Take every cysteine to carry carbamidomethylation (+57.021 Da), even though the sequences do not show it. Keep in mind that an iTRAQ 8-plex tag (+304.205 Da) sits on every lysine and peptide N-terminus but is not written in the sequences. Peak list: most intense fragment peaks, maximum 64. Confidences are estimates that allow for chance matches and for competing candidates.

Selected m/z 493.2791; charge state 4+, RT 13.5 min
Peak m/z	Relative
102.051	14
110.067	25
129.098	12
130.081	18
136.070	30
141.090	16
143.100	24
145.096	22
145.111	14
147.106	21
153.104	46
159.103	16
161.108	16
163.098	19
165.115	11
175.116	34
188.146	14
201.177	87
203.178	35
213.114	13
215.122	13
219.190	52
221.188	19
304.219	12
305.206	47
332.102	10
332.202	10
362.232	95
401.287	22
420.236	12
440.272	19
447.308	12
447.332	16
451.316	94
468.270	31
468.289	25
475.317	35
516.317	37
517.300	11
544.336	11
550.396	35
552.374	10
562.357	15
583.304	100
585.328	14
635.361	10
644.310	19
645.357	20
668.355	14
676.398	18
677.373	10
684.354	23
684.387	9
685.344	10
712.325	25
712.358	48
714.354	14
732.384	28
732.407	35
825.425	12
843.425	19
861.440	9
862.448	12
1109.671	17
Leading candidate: GLSDKESEDLIR, 0.50 or GISDKESEDLIR, 0.50
These differ only by I and L, which have the same mass.
Observed mass: 1969.087 Da
Peak labels (first sequence): [(175.116, "y_1"), (362.232, "b_1"), (401.287, "y_3"), (475.317, "b_2"), (516.317, "y_4"), (544.336, "b_3-H2O"), (562.357, "b_3"), (635.361, "int(SDK)"), (645.357, "y_5"), (677.373, "b_4"), (732.384, "y_6"), (843.425, "y_7-H2O"), (861.440, "y_7"), (1109.671, "b_5")]

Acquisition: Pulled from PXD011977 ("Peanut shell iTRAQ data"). This one is from Arachis hypogaea. Conditions of this sample: run type: fraction series; material: shell; extract: high-pH reversed-phase peptide fraction; itraq channels: mixed treatment conditions. Digestion was done with trypsin. The measurements were made on TripleTOF 5600.